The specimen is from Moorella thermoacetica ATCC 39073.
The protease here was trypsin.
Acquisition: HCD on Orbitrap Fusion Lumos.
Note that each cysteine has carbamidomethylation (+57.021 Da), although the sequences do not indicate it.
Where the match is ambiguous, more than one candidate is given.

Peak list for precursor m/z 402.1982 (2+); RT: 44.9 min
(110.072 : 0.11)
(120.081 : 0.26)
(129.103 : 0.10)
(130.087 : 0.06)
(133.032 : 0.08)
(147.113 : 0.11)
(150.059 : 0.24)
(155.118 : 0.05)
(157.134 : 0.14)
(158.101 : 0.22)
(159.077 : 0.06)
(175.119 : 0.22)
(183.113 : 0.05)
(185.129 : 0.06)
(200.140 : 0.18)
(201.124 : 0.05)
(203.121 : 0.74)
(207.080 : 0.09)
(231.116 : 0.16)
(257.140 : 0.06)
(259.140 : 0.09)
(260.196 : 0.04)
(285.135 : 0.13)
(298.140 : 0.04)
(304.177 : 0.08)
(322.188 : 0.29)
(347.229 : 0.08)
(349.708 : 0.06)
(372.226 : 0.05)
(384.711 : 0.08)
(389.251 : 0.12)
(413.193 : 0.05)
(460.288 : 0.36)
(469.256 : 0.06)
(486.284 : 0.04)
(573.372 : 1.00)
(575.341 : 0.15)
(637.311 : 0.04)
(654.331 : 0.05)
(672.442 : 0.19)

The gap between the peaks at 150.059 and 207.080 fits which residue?
A difference of 57.021 is observed; it matches glycine (G), residue mass 57.021.

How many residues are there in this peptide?
Length: 7 residues.

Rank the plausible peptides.
AIHFQGM [0.98]

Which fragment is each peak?
150.059 (y1); 207.080 (y2); 185.129 (b2); 322.188 (b3); 469.256 (b4); 654.331 (b6); 304.177 (b3-H2O); 637.311 (b6-NH3); 157.134 (a2); 413.193 (int(HFQ)); 110.072 (imm. H); 120.081 (imm. F)

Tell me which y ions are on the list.
y1 and y2.

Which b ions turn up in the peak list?
b2, b3, b4 and b6.